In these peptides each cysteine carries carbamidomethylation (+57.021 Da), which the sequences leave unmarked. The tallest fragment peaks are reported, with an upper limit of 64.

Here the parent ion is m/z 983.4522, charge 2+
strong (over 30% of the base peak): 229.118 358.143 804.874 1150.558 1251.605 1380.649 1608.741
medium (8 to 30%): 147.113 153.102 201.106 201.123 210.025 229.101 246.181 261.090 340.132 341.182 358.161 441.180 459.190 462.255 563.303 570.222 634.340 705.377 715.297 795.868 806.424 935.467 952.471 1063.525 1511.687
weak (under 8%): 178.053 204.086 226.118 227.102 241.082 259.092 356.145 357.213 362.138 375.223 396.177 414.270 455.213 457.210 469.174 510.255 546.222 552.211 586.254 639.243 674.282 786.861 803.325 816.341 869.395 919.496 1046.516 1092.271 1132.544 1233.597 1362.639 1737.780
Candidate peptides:
  VEEPMETSQETAATSEVK, probability 99%
Chemical formula: C80H132N20O35S | Monoisotopic mass: 1964.8885 Da | Precursor mass error: +0.7 ppm | Intensity explained: 86% | Bonds covered: 16 of 17 | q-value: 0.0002 | Organism: Porites lobata | Observed mass: 1964.890 Da | Order taken from the database: V1-E2
Identified fragments:
- y1, 147.113
- int(PM-CO), 201.106
- a2, 201.123
- int(EP), 227.102
- int(PM), 229.101
- b2, 229.118
- int(EE-H2O), 241.082
- y2, 246.181
- int(EE), 259.092
- int(ME), 261.090
- int(EPM-H2O), 340.132
- int(EEP), 356.145
- y3-H2O, 357.213
- int(EPM), 358.143
- b3, 358.161
- int(MET), 362.138
- y3, 375.223
- b4, 455.213
- int(PMET), 459.190
- y4, 462.255
- int(PMETS), 546.222
- y5, 563.303
- b5, 586.254
- y6, 634.340
- int(PMETSQ), 674.282
- y7, 705.377
- b6, 715.297
- y15-H2O++, 795.868
- y15++, 804.874
- y8, 806.424
- b7, 816.341
- y16++, 869.395
- y9, 935.467
- y10, 1063.525
- y11-H2O, 1132.544
- y11, 1150.558
- y12-H2O, 1233.597
- y12, 1251.605
- y13-H2O, 1362.639
- y13, 1380.649
- y14, 1511.687
- y15, 1608.741
- y16, 1737.780

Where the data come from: Taxon: Porites lobata. Sample conditions: material: coral fragment; extract: host S9 post-mitochondrial protein fraction, tryptic digest. Digest: trypsin. Recorded with HCD fragmentation (instrument: Q Exactive).